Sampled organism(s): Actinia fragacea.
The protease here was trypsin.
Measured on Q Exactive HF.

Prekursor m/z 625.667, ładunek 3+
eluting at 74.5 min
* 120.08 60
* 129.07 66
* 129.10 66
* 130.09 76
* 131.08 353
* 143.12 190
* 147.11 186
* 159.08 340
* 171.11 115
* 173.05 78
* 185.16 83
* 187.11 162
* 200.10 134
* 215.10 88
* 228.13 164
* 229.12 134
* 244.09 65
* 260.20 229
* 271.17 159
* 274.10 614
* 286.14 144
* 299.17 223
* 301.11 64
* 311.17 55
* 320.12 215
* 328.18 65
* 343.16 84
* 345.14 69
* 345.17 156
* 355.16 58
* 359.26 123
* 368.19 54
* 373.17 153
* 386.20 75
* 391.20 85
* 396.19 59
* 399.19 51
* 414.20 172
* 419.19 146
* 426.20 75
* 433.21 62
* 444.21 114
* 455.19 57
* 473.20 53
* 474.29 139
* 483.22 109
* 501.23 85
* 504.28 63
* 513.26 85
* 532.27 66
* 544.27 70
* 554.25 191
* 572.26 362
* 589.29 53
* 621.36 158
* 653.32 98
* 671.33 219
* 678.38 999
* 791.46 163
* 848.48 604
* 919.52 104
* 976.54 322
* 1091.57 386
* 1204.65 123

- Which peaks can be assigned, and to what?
  678.38 y6, 274.10 b3, 848.48 y8, 1091.57 y11, 572.26 b7, 131.08 a2, 159.08 b2, 976.54 y10, 260.20 y2, 299.17 internal VAGA, 671.33 b8, 320.12 internal GFD, 554.25 b7-H2O, 143.12 internal VA-CO, 147.11 y1, 228.13 internal VAG, 791.46 y7, 187.11 internal DV-CO, 621.36 y5, 345.17 a4, 373.17 b4, 419.19 internal GFDV, 286.14 internal ADV, 474.29 y4, 200.10 internal AGA, 229.12 internal ID, 1204.65 y12, 359.26 y3, 171.11 internal VA, 444.21 b5, 483.22 b6-H2O, 919.52 y9, 653.32 b8-H2O, 215.10 internal DV, 501.23 b6, 343.16 internal DVAG, 173.05 internal DG, 130.09 y1-NH3, 426.20 b5-H2O, 544.27 a7, 129.10 y1-H2O, 129.07 internal AG, 328.18 internal VID, 244.09 internal DGA, 301.11 internal DGAG, 433.21 internal LGFD, 120.08 imm(F), 355.16 b4-H2O

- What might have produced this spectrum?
  SADVAGAVIDGAGLGFDVLK
Est. probability: 0.99
Close rivals: nothing close

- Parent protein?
  DELTA-actitoxin-Afr1a (B9W5G6), residues 1 to 20 (not unique: other genes encoding it, 1).

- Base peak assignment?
  The signal at m/z 678.38 is annotated y6: the last 6 residues (GFDVLK), charge 1+.